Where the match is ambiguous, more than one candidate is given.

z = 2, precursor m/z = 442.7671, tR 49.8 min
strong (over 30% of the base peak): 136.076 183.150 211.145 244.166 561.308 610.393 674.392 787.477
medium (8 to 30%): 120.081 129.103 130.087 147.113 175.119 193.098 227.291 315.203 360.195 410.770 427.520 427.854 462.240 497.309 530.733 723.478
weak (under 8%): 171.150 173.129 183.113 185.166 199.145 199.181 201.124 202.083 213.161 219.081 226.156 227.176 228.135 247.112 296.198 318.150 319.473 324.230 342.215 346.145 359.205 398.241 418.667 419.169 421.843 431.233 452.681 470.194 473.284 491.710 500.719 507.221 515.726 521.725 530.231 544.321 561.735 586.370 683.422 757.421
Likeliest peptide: PLIVM[Oxidation]APK, 0.90 / PLIVMSPK, 0.05
The evidence is split between these peptides.
Chemical formula: C41H73N9O10S
Theoretical neutral mass: 883.5201 Da
Precursor mass error: -0.5 ppm
Share of listed intensity explained: 68%
Observed mass: 883.520 Da
Fragment matches for the leading candidate:
129.103 y1-H2O+
130.087 y1-NH3+
147.113 y1+
183.150 a2+
185.166 internal-IV-CO
199.181 internal-LI-CO
211.145 b2+
213.161 internal-IV
219.081 internal-M[Oxidation]A
226.156 y2-H2O+
227.176 internal-LI
244.166 y2+
247.112 internal-VM[Oxidation]
315.203 y3+
318.150 internal-VM[Oxidation]A
324.230 b3+
360.195 internal-IVM[Oxidation]
398.241 y4-CH4SO+
410.770 precursor-CH4SO++
431.233 internal-IVM[Oxidation]A
462.240 y4+
473.284 internal-LIVM[Oxidation]
497.309 y5-CH4SO+
561.308 y5+
610.393 y6-CH4SO+
674.392 y6+
723.478 y7-CH4SO+
787.477 y7+

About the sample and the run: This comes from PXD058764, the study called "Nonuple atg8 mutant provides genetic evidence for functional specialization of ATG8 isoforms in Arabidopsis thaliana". Sample organism: Arabidopsis thaliana. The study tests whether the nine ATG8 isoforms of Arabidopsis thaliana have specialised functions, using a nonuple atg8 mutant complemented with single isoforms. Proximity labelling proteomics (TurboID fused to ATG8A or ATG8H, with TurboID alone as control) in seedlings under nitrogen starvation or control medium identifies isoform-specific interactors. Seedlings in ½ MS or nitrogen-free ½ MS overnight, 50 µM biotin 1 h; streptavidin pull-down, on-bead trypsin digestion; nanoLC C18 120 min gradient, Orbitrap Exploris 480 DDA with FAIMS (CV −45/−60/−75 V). Protease: trypsin. Spectra were acquired by HCD fragmentation; the instrument was Orbitrap Exploris 480.